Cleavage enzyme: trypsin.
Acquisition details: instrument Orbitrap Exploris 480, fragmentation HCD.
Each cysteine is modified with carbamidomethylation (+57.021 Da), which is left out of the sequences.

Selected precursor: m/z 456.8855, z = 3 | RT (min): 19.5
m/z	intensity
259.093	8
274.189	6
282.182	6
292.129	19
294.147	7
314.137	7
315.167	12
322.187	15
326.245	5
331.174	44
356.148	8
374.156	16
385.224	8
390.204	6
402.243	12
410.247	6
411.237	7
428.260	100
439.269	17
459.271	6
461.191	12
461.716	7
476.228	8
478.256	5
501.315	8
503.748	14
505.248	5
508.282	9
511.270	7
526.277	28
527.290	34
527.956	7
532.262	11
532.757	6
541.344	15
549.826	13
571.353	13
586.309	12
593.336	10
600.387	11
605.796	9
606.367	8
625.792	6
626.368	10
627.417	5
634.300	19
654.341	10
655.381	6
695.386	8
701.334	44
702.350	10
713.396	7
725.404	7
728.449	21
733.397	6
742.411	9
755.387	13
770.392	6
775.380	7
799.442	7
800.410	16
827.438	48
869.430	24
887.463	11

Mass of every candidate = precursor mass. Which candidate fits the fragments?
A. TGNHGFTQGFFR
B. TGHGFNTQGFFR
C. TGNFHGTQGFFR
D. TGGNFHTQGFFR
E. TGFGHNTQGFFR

E; TGFGHNTQGFFR. b and y ions matched in the spectrum: 6 for A, 7 for B, 6 for C, 6 for D and 9 for E.

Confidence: very strong
Annotated peaks:
  526.277 y4
  869.430 y7
  634.300 y11^2+
  322.187 y2
  503.748 y8^2+
  755.387 y6
  532.262 y9^2+
  654.341 y5
  605.796 y10^2+
  625.792 y11-17^2+
Likely co-fragmented peptide: ARDALVSNIPVGR [z=3] - y5 541.344, b6 626.368, b7 713.396, b8 827.438